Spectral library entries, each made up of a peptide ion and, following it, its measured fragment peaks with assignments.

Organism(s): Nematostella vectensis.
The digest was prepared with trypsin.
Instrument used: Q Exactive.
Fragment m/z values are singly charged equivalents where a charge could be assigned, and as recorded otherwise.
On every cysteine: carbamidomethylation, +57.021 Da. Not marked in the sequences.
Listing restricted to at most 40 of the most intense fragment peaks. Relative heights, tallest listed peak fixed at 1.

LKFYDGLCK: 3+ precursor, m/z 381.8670
pic 84.081 / 0.567 K-17 immonium
pic 86.097 / 1.000 L/I immonium
pic 88.040 / 0.064 D immonium
pic 101.071 / 0.062
pic 104.053 / 0.068
pic 110.071 / 0.202
pic 115.087 / 0.587
pic 120.081 / 0.707 F immonium
pic 129.102 / 0.698 y1-18
pic 130.086 / 0.089 y1-17
pic 133.043 / 0.123 C(cam) immonium
pic 136.076 / 0.268 Y immonium
pic 143.081 / 0.178
pic 143.118 / 0.061
pic 147.113 / 0.195 y1
pic 165.102 / 0.058
pic 169.060 / 0.074
pic 186.087 / 0.083
pic 187.108 / 0.096
pic 204.134 / 0.092
pic 215.103 / 0.079
pic 278.153 / 0.109
pic 283.143 / 0.081
pic 289.133 / 0.071 y2-18
pic 290.116 / 0.065 y2-17
pic 307.143 / 0.426 y2
pic 317.218 / 0.083
pic 343.160 / 0.084
pic 343.202 / 0.061
pic 411.240 / 0.053
pic 420.227 / 0.074 y3
pic 477.249 / 0.254 y4
pic 505.282 / 0.163
pic 515.755 / 0.077 y8^2+
pic 524.323 / 0.112
pic 554.259 / 0.056 internal KFYD
pic 577.369 / 0.087
pic 592.276 / 0.126 y5
pic 620.307 / 0.433
pic 755.340 / 0.080 y6
Confidence in the match: 99%

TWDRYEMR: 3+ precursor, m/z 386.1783
pic 84.045 / 0.211 E-18 immonium
pic 84.081 / 0.213
pic 86.097 / 1.000
pic 104.053 / 0.491 M immonium
pic 110.072 / 0.389
pic 115.087 / 0.096
pic 120.081 / 0.158
pic 129.066 / 0.140
pic 129.102 / 0.260
pic 130.065 / 0.183
pic 130.086 / 0.123
pic 132.081 / 0.165
pic 136.076 / 0.190 Y immonium
pic 147.113 / 0.227
pic 159.091 / 0.293 W immonium
pic 175.119 / 0.385 y1
pic 183.113 / 0.088
pic 187.087 / 0.096
pic 199.180 / 0.169
pic 217.137 / 0.171
pic 244.165 / 0.083
pic 245.131 / 0.086
pic 253.165 / 0.326
pic 260.140 / 0.147 a2
pic 278.154 / 0.158
pic 306.158 / 0.229 y2
pic 349.190 / 0.125
pic 377.196 / 0.192
pic 428.251 / 0.099
pic 462.276 / 0.143
pic 490.281 / 0.186
pic 545.301 / 0.203
pic 561.297 / 0.139
pic 627.341 / 0.151
pic 658.351 / 0.378
pic 658.365 / 0.105
pic 754.365 / 0.349 y5
pic 771.389 / 0.084
pic 869.393 / 0.715 y6
pic 1055.470 / 0.665 y7
Confidence in the match: 99%

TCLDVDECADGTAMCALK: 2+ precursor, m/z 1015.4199
pic 262.085 / 0.753 b2
pic 284.160 / 0.222
pic 370.208 / 0.144
pic 375.168 / 0.183 b3
pic 389.149 / 0.193 internal CLD
pic 485.254 / 0.160
pic 490.195 / 0.522 b4
pic 491.261 / 0.258 y4
pic 566.241 / 0.172
pic 579.239 / 0.194
pic 590.296 / 0.229
pic 622.307 / 0.170 y5
pic 649.271 / 0.143
pic 650.274 / 0.320
pic 651.277 / 0.444
pic 693.340 / 0.146 y6
pic 707.295 / 0.142
pic 708.299 / 0.223
pic 737.361 / 0.147
pic 769.354 / 0.142
pic 778.333 / 0.356
pic 779.336 / 0.967
pic 794.388 / 0.141 y7
pic 795.392 / 0.197
pic 796.341 / 0.169
pic 797.345 / 0.438
pic 851.409 / 0.551 y8
pic 864.418 / 0.188
pic 882.436 / 0.186
pic 892.419 / 1.000
pic 910.431 / 0.576
pic 966.436 / 0.315 y9
pic 997.462 / 0.423
pic 1037.470 / 0.378 y10
pic 1197.503 / 0.427 y11
pic 1326.550 / 0.262 y12
pic 1441.573 / 0.863 y13
pic 1540.637 / 0.241 y14
pic 1655.668 / 0.354 y15
pic 1768.724 / 0.151
Confidence in the match: 99%